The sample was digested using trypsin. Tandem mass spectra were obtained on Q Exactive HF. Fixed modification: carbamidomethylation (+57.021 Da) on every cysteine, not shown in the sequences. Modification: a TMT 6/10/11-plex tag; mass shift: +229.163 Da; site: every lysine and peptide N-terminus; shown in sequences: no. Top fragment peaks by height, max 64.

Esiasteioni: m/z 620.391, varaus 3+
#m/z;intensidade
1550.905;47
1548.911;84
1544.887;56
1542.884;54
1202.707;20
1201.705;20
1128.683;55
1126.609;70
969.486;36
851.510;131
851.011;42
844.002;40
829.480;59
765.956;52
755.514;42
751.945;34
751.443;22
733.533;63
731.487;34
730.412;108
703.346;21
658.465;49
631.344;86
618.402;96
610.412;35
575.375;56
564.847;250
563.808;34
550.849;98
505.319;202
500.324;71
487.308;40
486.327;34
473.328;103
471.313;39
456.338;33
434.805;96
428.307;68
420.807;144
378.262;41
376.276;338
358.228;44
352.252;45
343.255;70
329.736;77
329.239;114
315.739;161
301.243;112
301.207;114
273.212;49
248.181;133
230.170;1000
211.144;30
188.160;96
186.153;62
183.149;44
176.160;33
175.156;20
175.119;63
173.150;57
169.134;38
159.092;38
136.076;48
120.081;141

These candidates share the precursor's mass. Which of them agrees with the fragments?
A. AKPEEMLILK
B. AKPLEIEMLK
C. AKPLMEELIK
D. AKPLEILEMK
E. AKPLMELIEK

The answer is AKPLMELIEK, option E. b and y ion matches: 7 for A, 8 for B, 12 for C, 8 for D and 14 for E.

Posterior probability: 99%
Peaks accounted for: 230.170 = intact tag, 273.212 = a1, 301.207 = b1, 329.736 = b2++, 376.276 = y1, 378.262 = b3++, 434.805 = b4++, 487.308 = y2-H2O, 500.324 = b5++, 505.319 = y2, 564.847 = b6++, 618.402 = y3, 658.465 = b2, 731.487 = y4, 755.514 = b3, 1128.683 = b6, 1201.705 = y8, 1202.707 = y8 isotope